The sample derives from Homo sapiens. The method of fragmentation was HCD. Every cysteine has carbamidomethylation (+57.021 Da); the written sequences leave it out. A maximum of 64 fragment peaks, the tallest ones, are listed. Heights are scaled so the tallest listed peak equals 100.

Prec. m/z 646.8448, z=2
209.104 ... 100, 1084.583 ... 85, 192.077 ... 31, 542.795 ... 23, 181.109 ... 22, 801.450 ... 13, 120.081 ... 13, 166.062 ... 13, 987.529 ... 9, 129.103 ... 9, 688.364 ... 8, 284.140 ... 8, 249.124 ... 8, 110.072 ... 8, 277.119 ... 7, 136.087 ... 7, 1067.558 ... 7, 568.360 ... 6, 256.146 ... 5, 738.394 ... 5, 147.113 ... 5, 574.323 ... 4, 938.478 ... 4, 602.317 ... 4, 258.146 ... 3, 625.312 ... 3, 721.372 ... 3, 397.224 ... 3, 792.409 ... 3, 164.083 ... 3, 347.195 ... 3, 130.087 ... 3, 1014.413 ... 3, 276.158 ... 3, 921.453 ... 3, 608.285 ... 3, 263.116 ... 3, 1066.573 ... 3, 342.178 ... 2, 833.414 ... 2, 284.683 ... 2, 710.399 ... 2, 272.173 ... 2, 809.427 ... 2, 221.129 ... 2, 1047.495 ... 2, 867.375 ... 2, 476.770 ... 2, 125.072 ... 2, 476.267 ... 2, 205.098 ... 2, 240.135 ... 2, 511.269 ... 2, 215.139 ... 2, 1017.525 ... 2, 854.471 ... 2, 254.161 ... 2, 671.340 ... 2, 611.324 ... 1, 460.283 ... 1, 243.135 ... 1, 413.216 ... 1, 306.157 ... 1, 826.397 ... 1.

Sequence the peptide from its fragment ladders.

Charge 2+ and m/z 646.8448 put the neutral mass of the precursor at 1291.675 Da.

y series (read from the C-terminus; start 19.018, water plus a proton):
y1 147.113: +128.095 = K
y2 276.158: +129.045 = E
y3 347.195: +71.037 = A
y4 460.283: +113.088 = L/I
y5 574.323: +114.040 = N
y6 688.364: +114.041 = N
y7 801.450: +113.086 = L/I
y8 987.529: +186.079 = W
y9 1084.583: +97.054 = P
MH+ minus the last y ion: 208.10 = possibly A + H (order not shown)

b ions in order from the N-terminus, measured from a proton (1.007):
b2 209.104: +208.097 = possibly A + H (order not shown)
b3 306.157: +97.053 = P
b? 833.414: +527.257 = an unresolved gap
b? 1017.525: +184.111 = possibly A + L/I (order not shown)
What remains between the final b ion and the whole peptide (MH+, less water)? 257.15 = possibly E + K, or R + T (order not shown)

These steps get as far as {208.097}PWLNNLAEK, leaving the gaps open. Leu and Ile weigh the same, so both are written L.

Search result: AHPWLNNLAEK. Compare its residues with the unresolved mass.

AH weighs 208.096, for the gap of 208.097.
The whole peptide comes to 1291.667 Da, against 1291.675 measured.

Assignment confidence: 99%
Assigned peaks:
ion	m/z
imm(H)	110.072
y1-H2O	129.103
y1-NH3	130.087
y1	147.113
a2	181.109
b2	209.104
int. PW-CO	256.146
y2-H2O	258.146
y2	276.158
int. PW	284.140
b3	306.157
int. LNN	342.178
y3	347.195
int. PWL	397.224
int. NNLA	413.216
y4	460.283
int. PWLN	511.269
y9²⁺	542.795
y5	574.323
y10-H2O²⁺	602.317
y10²⁺	611.324
int. PWLNN	625.312
y6-NH3	671.340
y6	688.364
int. PWLNNL	738.394
y7	801.450
b7	833.414
y8	987.529
b9	1017.525
y9-H2O	1066.573
y9-NH3	1067.558
y9	1084.583